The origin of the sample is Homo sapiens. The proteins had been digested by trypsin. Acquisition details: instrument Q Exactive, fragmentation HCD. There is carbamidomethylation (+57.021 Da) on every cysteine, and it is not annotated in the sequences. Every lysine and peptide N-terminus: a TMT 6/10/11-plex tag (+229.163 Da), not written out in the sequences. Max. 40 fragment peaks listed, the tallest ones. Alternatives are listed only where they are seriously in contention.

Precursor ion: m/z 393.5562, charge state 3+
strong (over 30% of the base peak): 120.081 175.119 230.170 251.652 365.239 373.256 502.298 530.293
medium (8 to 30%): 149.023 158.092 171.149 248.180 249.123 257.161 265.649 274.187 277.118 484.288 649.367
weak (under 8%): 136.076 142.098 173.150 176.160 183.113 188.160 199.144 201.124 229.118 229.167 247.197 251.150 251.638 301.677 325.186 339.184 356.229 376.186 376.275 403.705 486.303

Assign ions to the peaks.
120.081 (F immonium) | 136.076 (Y immonium) | 158.092 (y1-17) | 171.149 (int VV-28) | 175.119 (y1) | 199.144 (int VV) | 201.124 (int EV-28) | 229.118 (int EV) | 230.170 (cleaved tag) | 249.123 (int FE-28) | 251.652 (y4^2+) | 257.161 (y2-17) | 265.649 (b2^2+) | 274.187 (y2) | 277.118 (int FE) | 325.186 (y5^2+) | 339.184 (b3^2+) | 356.229 (y3-17) | 365.239 (a1) | 373.256 (y3) | 376.186 (int FEV) | 403.705 (b4^2+) | 484.288 (y4-18) | 502.298 (y4) | 530.293 (b2) | 649.367 (y5)

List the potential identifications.
YHFEVVR
Assignment confidence: confident, 99%
Other possibilities: none found

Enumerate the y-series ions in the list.
y1, y2, y3, y4 and y5.